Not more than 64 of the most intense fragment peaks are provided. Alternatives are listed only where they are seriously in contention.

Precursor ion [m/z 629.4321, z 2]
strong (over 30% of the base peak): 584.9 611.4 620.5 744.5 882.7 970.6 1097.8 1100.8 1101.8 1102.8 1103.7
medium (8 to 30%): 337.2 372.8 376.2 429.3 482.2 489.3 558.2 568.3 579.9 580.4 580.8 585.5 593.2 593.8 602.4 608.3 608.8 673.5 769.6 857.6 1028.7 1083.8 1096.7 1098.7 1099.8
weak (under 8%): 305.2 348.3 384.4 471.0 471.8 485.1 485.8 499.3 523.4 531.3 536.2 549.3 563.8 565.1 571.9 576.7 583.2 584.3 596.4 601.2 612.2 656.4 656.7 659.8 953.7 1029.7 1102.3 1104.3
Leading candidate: [TMTpro]-ALLAALLLR
Estimated probability: 0.99
Elemental formula: C53[13C]7H109N13[15N]2O13; Precursor error: -0.7 ppm; Bond coverage: 8 of 8; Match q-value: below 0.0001; Observed mass: 1256.850 Da; Residues the ladder does not order: none
Ion assignments:
620.5  parent-H2O 2+
882.7  y8
970.6  b7
744.5  b5
376.2  b1
857.6  b6
769.6  y7
1083.8  b8
585.5  y5
489.3  b2
673.5  b4
602.4  b3
584.3  b3-H2O
348.3  a1
953.7  b7-NH3
384.4  y3-NH3

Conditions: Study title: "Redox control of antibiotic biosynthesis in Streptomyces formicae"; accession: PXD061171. In terms of species, the sample is from Streptomyces formicae. Conditions of this sample: material: whole-cell biomass; medium: SFM agar; time: 5 days growth. Protein cleavage by trypsin. Instrument used: Orbitrap Eclipse. Fragmentation used: CID. Low-resolution MS/MS; allow 0.5 m/z on fragment masses.